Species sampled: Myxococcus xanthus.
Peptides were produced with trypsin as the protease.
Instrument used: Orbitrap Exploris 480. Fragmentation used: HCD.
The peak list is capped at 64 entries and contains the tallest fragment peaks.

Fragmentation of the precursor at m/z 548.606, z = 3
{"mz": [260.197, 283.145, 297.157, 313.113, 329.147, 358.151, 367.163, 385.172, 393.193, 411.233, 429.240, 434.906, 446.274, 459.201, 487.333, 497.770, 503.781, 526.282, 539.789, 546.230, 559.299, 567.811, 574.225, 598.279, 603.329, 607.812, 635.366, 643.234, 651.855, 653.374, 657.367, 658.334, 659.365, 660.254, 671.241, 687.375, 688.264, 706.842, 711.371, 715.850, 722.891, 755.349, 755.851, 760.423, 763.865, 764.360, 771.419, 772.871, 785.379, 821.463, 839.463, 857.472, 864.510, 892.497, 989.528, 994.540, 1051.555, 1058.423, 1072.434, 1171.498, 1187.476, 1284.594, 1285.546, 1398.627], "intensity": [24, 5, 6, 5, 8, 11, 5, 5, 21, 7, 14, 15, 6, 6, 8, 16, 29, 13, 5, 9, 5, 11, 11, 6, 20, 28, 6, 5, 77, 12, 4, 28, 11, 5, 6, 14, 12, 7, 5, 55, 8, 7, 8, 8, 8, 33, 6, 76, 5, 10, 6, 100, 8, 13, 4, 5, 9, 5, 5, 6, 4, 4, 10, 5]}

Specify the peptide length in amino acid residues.
It contains 15 residues.

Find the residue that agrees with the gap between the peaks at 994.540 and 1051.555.
The step is 57.015; glycine (G) has residue mass 57.021 and matches it.

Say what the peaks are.
260.197 → y2
760.423 → y7
857.472 → y8
429.240 → y8++
994.540 → y9
497.770 → y9++
1051.555 → y10
526.282 → y10++
607.812 → y11++
658.334 → y12++
715.850 → y13++
772.871 → y14++
329.147 → b3
1285.546 → b12
839.463 → y8-H2O
706.842 → y13-H2O++
763.865 → y14-H2O++
764.360 → y14-NH3++
358.151 → internal YGH
459.201 → internal TYGH
598.279 → internal PTGDQV

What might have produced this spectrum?
VNDTYGHPTGDQVLK
Chance of being right: 99%

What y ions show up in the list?
y2, y7, y8, y9, y10, y11, y12, y13 and y14.

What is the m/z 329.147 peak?
The identity of the m/z 329.147 peak is b3: the first 3 residues (VND), charge 1+.

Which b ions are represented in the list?
b3 and b12.